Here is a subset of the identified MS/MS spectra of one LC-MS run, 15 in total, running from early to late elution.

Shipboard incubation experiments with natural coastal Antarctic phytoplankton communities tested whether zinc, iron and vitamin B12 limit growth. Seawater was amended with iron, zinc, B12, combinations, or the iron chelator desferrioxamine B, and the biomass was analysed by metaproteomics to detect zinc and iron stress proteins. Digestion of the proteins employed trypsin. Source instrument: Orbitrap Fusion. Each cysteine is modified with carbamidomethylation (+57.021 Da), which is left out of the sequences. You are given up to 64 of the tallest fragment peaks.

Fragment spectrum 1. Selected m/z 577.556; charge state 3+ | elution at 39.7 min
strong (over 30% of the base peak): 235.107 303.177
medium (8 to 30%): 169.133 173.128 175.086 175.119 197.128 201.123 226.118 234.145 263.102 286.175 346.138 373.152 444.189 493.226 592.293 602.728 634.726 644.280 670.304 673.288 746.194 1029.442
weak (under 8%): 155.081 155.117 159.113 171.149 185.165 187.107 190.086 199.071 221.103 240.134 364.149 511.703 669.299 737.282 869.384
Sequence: DFTVSCM(+15.99)HGDM(+15.99)DQR (highly likely, 90%)
Modified residues: oxidation on M7 and oxidation on M11
Explained intensity: 46%
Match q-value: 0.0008
Neutral mass: 1729.646 Da
Assignments: 175.119 is y1, 235.107 is a2, 263.102 is b2, 303.177 is y2, 346.138 is b3-18, 364.149 is b3, 602.728 is y10-64^2, 634.726 is y10^2, 673.288 is y6-64, 737.282 is y6

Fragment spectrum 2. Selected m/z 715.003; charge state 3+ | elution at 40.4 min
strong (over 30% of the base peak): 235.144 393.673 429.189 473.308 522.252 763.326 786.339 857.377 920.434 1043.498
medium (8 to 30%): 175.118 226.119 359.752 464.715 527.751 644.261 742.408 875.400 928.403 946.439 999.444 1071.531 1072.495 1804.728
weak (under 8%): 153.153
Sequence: DRDAADAAAAATPAGDDDPTKK (highly likely, 90%)
Modified residues: none
Explained intensity: 66%
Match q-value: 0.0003
Neutral mass: 2141.987 Da
Assignments: 226.119 is int. PAG, 393.673 is b8^2, 429.189 is b9^2, 464.715 is b10^2, 473.308 is y4, 522.252 is y10^2, 644.261 is b6, 786.339 is b8, 857.377 is b9, 875.400 is y8, 928.403 is b10, 946.439 is y9, 999.444 is b11, 1043.498 is y10

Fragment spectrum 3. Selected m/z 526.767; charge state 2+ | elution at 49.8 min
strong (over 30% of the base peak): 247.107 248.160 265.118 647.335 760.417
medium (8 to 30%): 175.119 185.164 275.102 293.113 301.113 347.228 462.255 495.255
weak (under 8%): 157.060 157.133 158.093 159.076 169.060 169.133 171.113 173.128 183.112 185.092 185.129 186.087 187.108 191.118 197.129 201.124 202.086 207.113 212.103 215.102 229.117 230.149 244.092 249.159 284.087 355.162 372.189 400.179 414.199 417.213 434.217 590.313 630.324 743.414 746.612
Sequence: EYLGQDVTK (almost certain, 99%)
Modified residues: none
Explained intensity: 68%
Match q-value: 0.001
Neutral mass: 1051.519 Da
Assignments: 158.093 is int. GQ-28, 171.113 is int. LG, 173.128 is int. VT-28, 183.112 is int. VT-18, 186.087 is int. GQ, 187.108 is int. DV-28, 201.124 is int. VT, 215.102 is int. DV, 230.149 is y2-18, 244.092 is int. QD, 248.160 is y2, 265.118 is a2, 275.102 is b2-18, 293.113 is b2, 301.113 is int. GQD, 347.228 is y3, 400.179 is int. GQDV, 414.199 is int. LGQD, 462.255 is y4, 590.313 is y5, 647.335 is y6, 760.417 is y7

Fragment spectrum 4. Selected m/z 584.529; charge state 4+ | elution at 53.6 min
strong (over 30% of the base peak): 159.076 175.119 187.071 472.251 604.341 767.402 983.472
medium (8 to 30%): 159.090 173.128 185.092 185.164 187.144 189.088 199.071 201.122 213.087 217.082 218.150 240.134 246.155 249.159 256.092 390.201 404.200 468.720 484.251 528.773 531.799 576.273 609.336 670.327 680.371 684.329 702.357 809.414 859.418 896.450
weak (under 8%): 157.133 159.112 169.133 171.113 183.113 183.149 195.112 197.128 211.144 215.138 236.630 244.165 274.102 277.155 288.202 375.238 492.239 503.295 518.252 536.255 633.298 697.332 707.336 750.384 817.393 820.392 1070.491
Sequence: RPTEWHEVTEKEEPDPEAR (almost certain, 99%)
Modified residues: none
Explained intensity: 28%
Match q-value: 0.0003
Neutral mass: 2334.087 Da
Assignments: 159.090 is Imm-W, 175.119 is y1, 236.630 is y4^2, 246.155 is y2, 404.200 is b6^2, 468.720 is b7^2, 472.251 is y4, 484.251 is b4, 518.252 is b8^2, 633.298 is b10^2, 670.327 is b5, 684.329 is y6, 697.332 is b17^3, 817.393 is b13-18^2

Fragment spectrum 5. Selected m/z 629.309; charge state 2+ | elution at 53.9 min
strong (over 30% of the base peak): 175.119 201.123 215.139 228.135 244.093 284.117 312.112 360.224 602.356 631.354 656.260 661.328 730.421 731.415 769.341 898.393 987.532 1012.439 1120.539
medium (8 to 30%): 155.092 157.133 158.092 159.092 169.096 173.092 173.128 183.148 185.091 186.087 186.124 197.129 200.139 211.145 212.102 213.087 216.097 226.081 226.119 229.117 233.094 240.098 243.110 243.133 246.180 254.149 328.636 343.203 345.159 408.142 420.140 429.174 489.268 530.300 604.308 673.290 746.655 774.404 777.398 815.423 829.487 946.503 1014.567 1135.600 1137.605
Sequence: HCNMILENVK (highly likely, 95%)
Modified residues: only the fixed ones
Explained intensity: 23%
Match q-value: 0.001
Neutral mass: 1256.603 Da
Assignments: 246.180 is y2, 328.636 is b5^2, 343.203 is y3-17, 360.224 is y3, 489.268 is y4, 602.356 is y5, 656.260 is b5, 769.341 is b6, 898.393 is b7, 1012.439 is b8, 1120.539 is y9

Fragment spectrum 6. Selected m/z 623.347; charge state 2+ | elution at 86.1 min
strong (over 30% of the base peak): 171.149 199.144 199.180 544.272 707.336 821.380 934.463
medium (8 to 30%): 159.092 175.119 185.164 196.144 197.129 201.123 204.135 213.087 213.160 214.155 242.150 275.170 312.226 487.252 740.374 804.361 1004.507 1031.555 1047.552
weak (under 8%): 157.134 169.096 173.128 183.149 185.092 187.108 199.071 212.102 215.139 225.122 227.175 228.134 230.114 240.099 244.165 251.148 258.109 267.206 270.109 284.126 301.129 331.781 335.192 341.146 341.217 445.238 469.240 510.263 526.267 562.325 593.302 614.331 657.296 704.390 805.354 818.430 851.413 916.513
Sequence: VVLINYGPDAGK (almost certain, 99%)
Modified residues: none
Explained intensity: 67%
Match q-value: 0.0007
Neutral mass: 1244.679 Da
Assignments: 171.149 is a2, 185.092 is int. PD-28, 185.164 is int. VL-28, 187.108 is y2-17, 199.144 is b2, 199.180 is int. LI-28, 204.135 is y2, 213.087 is int. PD, 213.160 is int. VL, 227.175 is int. LI, 228.134 is int. IN, 270.109 is int. GPD, 275.170 is y3, 284.126 is int. PDA, 312.226 is b3, 341.146 is int. GPDA, 341.217 is int. LIN, 469.240 is y5-18, 487.252 is y5, 526.267 is y6-18, 544.272 is y6, 707.336 is y7, 821.380 is y8, 934.463 is y9, 1047.552 is y10

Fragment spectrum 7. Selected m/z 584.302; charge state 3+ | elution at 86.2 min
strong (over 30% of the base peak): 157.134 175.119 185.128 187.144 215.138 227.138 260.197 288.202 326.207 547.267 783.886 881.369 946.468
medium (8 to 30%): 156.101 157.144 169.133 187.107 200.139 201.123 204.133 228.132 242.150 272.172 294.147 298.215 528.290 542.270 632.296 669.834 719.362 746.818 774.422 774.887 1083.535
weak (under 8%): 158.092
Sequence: ALEVTGPHGDFVQGAPR (almost certain, 99%)
Modified residues: none
Explained intensity: 47%
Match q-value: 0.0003
Neutral mass: 1749.884 Da
Assignments: 157.134 is a2, 158.092 is y1-17, 175.119 is y1, 185.128 is b2, 200.139 is int. VQ-28, 201.123 is int. VT, 228.132 is int. VQ, 272.172 is y2, 528.290 is y5, 542.270 is y10^2, 669.834 is y13^2, 719.362 is y14^2, 774.422 is y7, 774.887 is y15-18^2, 783.886 is y15^2, 946.468 is y9, 1083.535 is y10

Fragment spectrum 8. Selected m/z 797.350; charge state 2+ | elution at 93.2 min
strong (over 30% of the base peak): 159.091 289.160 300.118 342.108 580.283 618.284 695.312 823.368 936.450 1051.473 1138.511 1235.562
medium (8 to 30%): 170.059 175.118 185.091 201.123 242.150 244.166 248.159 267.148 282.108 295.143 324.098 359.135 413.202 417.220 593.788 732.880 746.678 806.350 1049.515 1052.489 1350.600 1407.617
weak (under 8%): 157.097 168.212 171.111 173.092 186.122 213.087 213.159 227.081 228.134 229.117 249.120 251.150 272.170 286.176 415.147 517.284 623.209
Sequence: WGDPSDLQDYQGGR (almost certain, 99%)
Modified residues: none
Explained intensity: 73%
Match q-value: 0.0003
Neutral mass: 1592.685 Da
Assignments: 157.097 is int. PS-28, 159.091 is Imm-W, 175.118 is y1, 185.091 is int. PS, 201.123 is int. DL-28, 213.087 is int. DP, 229.117 is int. DL, 242.150 is int. LQ, 282.108 is int. DPS-18, 289.160 is y3, 300.118 is int. DPS, 359.135 is b3, 413.202 is int. PSDL, 415.147 is int. DPSD, 417.220 is y4, 580.283 is y5, 618.284 is y11^2, 695.312 is y6, 806.350 is y7-17, 823.368 is y7, 936.450 is y8, 1051.473 is y9, 1138.511 is y10, 1235.562 is y11, 1350.600 is y12, 1407.617 is y13

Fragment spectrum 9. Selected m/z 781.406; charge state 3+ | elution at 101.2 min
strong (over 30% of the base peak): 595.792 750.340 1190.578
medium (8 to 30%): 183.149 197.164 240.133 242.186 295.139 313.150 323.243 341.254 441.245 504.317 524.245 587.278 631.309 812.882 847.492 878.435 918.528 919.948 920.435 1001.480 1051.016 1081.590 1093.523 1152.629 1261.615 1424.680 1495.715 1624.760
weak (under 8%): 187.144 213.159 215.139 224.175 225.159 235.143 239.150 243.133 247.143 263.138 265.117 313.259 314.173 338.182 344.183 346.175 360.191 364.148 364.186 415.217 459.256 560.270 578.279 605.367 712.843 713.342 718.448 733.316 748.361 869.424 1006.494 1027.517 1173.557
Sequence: KLVYTIEAYAPSQKPEGERY (almost certain, 99%)
Modified residues: none
Explained intensity: 90%
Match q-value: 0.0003
Neutral mass: 2341.196 Da
Assignments: 187.144 is int. TI-28, 213.159 is int. LV, 215.139 is int. TI, 224.175 is b2-18, 225.159 is b2-17, 235.143 is int. VY-28, 242.186 is b2, 243.133 is int. IE, 263.138 is int. VY, 265.117 is int. YT, 295.139 is int. PSQ-18, 313.150 is int. PSQ, 313.259 is a3, 314.173 is int. IEA, 323.243 is b3-18, 338.182 is y2, 341.254 is b3, 344.183 is int. TIE, 346.175 is int. VYT-18, 364.148 is int. EAY, 364.186 is int. VYT, 415.217 is int. TIEA, 441.245 is int. PSQK, 504.317 is b4, 524.245 is y4, 587.278 is y10-17^2, 595.792 is y10^2, 605.367 is b5, 631.309 is y11^2, 712.843 is y12^2, 713.342 is y12^2 isotope, 718.448 is b6, 733.316 is y6-17, 748.361 is y13^2, 750.340 is y6, 812.882 is y14^2, 847.492 is b7, 869.424 is y15^2, 878.435 is y7, 918.528 is b8, 919.948 is y16^2, 1001.480 is y17^2, 1006.494 is y8, 1051.016 is y18^2, 1081.590 is b9, 1093.523 is y9, 1152.629 is b10, 1173.557 is y10-17, 1190.578 is y10, 1261.615 is y11, 1424.680 is y12, 1495.715 is y13, 1624.760 is y14

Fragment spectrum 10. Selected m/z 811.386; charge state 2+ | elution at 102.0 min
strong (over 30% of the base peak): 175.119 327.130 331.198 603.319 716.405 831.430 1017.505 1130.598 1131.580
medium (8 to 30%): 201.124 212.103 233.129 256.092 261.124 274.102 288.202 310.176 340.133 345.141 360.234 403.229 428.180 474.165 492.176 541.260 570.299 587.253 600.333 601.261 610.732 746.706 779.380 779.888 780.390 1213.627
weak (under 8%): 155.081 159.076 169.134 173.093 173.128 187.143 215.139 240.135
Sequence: DGTAM(+15.99)LWDLNEGKR (almost certain, 99%)
Modified residues: oxidation on M5
Explained intensity: 73%
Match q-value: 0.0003
Neutral mass: 1620.757 Da
Assignments: 155.081 is int. TA-18, 159.076 is int. GT, 173.093 is int. TA, 175.119 is y1, 233.129 is int. M(+15.99)L-28, 256.092 is b3-18, 261.124 is int. M(+15.99)L, 274.102 is b3, 327.130 is b4-18, 345.141 is b4, 360.234 is y3, 428.180 is b5-64, 474.165 is b5-18, 492.176 is b5, 541.260 is b6-64, 587.253 is b6-18, 603.319 is y5, 716.405 is y6, 779.380 is precursor-64^2, 779.888 is precursor-64^2 isotope, 780.390 is precursor-64^2 2nd isotope, 831.430 is y7, 1017.505 is y8, 1130.598 is y9, 1213.627 is y10-64

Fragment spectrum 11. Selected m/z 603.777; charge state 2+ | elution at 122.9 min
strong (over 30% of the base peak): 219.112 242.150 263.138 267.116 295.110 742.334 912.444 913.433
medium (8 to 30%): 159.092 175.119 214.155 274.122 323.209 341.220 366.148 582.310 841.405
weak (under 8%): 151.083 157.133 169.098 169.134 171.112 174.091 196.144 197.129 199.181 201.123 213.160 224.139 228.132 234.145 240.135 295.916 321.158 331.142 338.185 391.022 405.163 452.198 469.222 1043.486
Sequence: YMAVCLMYR (almost certain, 99%)
Modified residues: only the fixed ones
Explained intensity: 51%
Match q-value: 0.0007
Neutral mass: 1205.539 Da
Assignments: 171.112 is int. AV, 175.119 is y1, 267.116 is a2, 274.122 is int. CL, 295.110 is b2, 321.158 is y2-17, 331.142 is int. AVC, 338.185 is y2, 366.148 is b3, 405.163 is int. CLM, 452.198 is y3-17, 469.222 is y3, 582.310 is y4, 742.334 is y5, 841.405 is y6, 912.444 is y7, 1043.486 is y8

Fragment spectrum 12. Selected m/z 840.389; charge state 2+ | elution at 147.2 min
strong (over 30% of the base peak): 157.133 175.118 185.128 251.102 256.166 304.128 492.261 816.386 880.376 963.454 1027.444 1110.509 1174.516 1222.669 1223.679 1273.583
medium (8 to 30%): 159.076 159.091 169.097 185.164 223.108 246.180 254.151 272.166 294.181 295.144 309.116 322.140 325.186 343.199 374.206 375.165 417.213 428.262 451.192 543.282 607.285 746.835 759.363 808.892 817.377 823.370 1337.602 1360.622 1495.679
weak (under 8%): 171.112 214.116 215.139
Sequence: ALASYFFGSEDAM(+15.99)VR (almost certain, 99%)
Modified residues: oxidation on M13
Explained intensity: 74%
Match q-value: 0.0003
Neutral mass: 1678.763 Da
Assignments: 157.133 is a2, 159.076 is int. AS, 175.118 is y1, 185.128 is b2, 223.108 is int. SY-28, 251.102 is int. SY, 256.166 is b3, 295.144 is int. FF, 304.128 is int. ASY-18, 322.140 is int. ASY, 325.186 is b4-18, 343.199 is b4, 428.262 is y4-64, 492.261 is y4, 607.285 is y5, 759.363 is y7-64, 816.386 is y8-64, 823.370 is y7, 880.376 is y8, 963.454 is y9-64, 1027.444 is y9, 1174.516 is y10, 1273.583 is y11-64, 1337.602 is y11, 1360.622 is y12-64, 1495.679 is y13

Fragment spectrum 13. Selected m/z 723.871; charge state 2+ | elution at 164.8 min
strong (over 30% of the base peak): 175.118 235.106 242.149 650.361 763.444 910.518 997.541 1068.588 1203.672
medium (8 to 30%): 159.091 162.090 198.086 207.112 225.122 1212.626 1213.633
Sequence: FSGSASFIFSQLR (almost certain, 99%)
Modified residues: none
Explained intensity: 81%
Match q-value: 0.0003
Neutral mass: 1445.727 Da
Assignments: 175.118 is y1, 207.112 is a2, 235.106 is b2, 242.149 is int. QL, 650.361 is y5, 763.444 is y6, 910.518 is y7, 997.541 is y8, 1068.588 is y9, 1212.626 is y11, 1213.633 is y11 isotope

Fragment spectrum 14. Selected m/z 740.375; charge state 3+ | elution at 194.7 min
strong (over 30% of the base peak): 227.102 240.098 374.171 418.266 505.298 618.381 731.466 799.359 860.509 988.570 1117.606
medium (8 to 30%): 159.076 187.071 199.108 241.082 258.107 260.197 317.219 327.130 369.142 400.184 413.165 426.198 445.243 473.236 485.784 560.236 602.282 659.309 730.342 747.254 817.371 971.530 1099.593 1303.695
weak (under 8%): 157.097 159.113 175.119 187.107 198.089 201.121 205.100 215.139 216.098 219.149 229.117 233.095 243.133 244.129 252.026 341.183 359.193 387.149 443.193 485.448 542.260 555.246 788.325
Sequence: DAPEFVEQSVEQEILSTGIK (almost certain, 99%)
Modified residues: none
Explained intensity: 82%
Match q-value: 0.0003
Neutral mass: 2218.103 Da
Assignments: 159.076 is a2, 159.113 is y3^2, 187.071 is b2, 187.107 is int. SV, 198.089 is int. QS-18, 199.108 is int. PE-28, 201.121 is y4-17^2, 215.139 is int. EI-28, 216.098 is int. QS, 227.102 is int. PE, 229.117 is int. VE, 240.098 is int. EQ-18, 243.133 is int. EI, 258.107 is int. EQ, 260.197 is y2, 317.219 is y3, 359.193 is int. LSTG, 369.142 is int. EQE-18, 374.171 is int. PEF, 387.149 is int. EQE, 413.165 is b4, 418.266 is y4, 473.236 is int. PEFV, 485.784 is y9-18^2, 505.298 is y5, 560.236 is b5, 602.282 is int. PEFVE, 618.381 is y6, 659.309 is b6, 730.342 is int. PEFVEQ, 731.466 is y7, 860.509 is y8, 971.530 is y9-17, 988.570 is y9, 1099.593 is y10-18, 1117.606 is y10, 1303.695 is y12

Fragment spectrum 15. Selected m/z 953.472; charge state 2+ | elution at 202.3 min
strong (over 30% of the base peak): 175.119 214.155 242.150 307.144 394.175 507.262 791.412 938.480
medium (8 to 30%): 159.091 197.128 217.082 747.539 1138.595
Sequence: QLYDTFSLFGNILSCK (highly likely, 90%)
Modified residues: only the fixed ones
Explained intensity: 79%
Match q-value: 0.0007
Neutral mass: 1904.929 Da
Assignments: 214.155 is a2, 217.082 is int. DT, 242.150 is b2, 307.144 is y2, 394.175 is y3, 507.262 is y4, 791.412 is y7, 938.480 is y8, 1138.595 is y10